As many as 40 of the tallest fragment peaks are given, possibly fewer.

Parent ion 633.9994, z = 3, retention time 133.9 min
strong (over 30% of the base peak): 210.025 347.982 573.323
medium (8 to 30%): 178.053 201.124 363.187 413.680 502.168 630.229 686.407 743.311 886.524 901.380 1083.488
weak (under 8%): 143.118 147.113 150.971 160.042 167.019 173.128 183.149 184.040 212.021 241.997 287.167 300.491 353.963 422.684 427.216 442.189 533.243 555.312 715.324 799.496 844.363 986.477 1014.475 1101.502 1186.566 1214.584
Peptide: C[+39.9949]RSDQLTGLSLLPLSEK, 70%
Measured neutral mass: 1898.976 Da
Peak labels: y5 = 573.323, b8 = 901.380, b5 = 630.229, y8 = 886.524, b6 = 743.311, y6 = 686.407, y3 = 363.187, b10-18 = 1083.488, b7-18^2 = 413.680, b4 = 502.168, int LS = 201.124, b9 = 1014.475, y7 = 799.496, b8-18^2 = 442.189, int LS-28 = 173.128, b7^2 = 422.684, b10 = 1101.502, b11 = 1214.584, b7 = 844.363, a9 = 986.477, y1 = 147.113, y5^2 = 287.167, int PLSE = 427.216, y5-18 = 555.312

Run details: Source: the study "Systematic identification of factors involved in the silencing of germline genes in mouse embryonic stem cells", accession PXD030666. This one is from Mus musculus. Recorded for this sample: material: embryonic stem cells; genotype: Usp7 knockout; treatment: anti-USP7 immunoprecipitation; extract: USP7 immunoprecipitate. Peptides were produced with trypsin as the protease. Data acquired on Q Exactive Plus.